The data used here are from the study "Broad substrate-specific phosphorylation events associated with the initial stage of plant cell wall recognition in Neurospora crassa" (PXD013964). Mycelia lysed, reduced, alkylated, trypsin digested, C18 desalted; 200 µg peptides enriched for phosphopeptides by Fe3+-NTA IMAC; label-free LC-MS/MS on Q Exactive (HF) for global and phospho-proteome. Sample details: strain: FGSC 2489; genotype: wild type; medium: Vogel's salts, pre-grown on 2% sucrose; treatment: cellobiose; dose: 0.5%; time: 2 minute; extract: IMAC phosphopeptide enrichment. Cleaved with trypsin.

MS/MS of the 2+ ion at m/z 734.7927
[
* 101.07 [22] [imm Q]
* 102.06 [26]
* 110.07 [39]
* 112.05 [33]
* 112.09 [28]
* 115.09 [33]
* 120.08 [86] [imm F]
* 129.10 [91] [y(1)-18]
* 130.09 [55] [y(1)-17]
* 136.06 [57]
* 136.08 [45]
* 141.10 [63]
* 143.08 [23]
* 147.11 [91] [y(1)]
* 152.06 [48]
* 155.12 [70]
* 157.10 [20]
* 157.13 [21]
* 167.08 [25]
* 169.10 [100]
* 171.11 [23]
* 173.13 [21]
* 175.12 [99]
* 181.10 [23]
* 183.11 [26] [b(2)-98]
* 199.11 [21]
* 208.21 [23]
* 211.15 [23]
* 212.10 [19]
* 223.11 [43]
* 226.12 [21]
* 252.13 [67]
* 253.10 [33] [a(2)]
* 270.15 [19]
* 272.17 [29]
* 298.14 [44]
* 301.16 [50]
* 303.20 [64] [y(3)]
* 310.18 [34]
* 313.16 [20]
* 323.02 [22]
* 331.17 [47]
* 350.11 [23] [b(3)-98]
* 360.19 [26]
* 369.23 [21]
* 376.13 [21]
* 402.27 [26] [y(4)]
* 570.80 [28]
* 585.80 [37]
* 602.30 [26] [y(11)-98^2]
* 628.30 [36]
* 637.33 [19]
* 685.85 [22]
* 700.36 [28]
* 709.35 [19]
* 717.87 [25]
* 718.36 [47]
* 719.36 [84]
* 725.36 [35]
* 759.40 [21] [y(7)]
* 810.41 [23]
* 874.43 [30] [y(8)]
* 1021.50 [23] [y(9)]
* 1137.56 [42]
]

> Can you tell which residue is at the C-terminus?
Lysine [K].

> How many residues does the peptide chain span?
Peptide length = 12 residues.

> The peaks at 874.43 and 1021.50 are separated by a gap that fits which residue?
For a gap of 147.07, the match is phenylalanine (F), with residue mass 147.07.

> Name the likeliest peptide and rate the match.
* S(+79.97)LS(+79.97)FDDNQVGVK: high

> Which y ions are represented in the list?
y1, y3, y4, y7, y8 and y9.

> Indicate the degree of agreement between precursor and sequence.
The computed m/z is 734.7915; the error is therefore +1.7 ppm.